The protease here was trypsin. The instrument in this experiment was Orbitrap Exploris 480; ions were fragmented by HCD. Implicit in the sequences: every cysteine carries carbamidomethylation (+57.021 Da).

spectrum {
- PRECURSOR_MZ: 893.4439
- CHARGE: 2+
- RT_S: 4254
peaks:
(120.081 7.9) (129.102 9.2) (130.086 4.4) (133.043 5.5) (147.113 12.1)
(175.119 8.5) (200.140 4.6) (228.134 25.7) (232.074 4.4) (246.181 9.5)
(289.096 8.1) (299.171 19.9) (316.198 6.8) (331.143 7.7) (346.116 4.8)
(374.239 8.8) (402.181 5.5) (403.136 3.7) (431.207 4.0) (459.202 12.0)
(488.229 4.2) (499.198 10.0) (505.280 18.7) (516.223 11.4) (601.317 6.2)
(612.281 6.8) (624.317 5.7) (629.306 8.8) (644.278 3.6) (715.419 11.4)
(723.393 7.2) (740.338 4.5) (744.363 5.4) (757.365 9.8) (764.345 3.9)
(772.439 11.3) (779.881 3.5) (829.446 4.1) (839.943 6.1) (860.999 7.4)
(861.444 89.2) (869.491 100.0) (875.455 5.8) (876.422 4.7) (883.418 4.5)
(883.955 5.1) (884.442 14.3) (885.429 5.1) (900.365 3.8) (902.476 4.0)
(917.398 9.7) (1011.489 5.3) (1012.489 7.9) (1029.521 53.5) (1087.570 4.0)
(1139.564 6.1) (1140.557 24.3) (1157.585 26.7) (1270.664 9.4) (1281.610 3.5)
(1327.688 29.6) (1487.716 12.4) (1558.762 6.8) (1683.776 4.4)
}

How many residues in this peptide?
The peptide is 16 residues long.

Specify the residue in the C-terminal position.
Lysine, i.e. K.

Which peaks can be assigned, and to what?
mz,ion
147.113,y1 +K
246.181,y2 +V
374.239,y3 +Q
505.280,y4 +M
715.419,y6 +PI
772.439,y7 +G
869.491,y8 +P
1029.521,y9 +C
1157.585,y10 +Q
1270.664,y11 +L
1327.688,y12 +G
1487.716,y13 +C
744.363,y13++
1558.762,y14 +A
779.881,y14++
228.134,b2 +IN
299.171,b3 +A
459.202,b4 +C
516.223,b5 +G
629.306,b6 +L
757.365,b7 +Q
917.398,b8 +C
1281.610,b12
129.102,y1-H2O
130.086,y1-NH3
1012.489,y9-NH3
1140.557,y10-NH3
499.198,b5-NH3
612.281,b6-NH3
740.338,b7-NH3
900.365,b8-NH3
200.140,a2
431.207,a4
488.229,a5
884.442,prec-H2O++
232.074,int(AC)
289.096,int(QC)
331.143,int(CGL)
346.116,int(NAC)
402.181,int(LQC)
624.317,int(PGPIMQ)
133.043,immonium C(cam)

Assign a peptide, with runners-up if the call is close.
INACGLQCPGPIMQVK
Estimated confidence: almost certain, 99%
Next best: n/a

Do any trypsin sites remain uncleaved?
None were missed.

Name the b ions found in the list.
b2, b3, b4, b5, b6, b7, b8 and b12.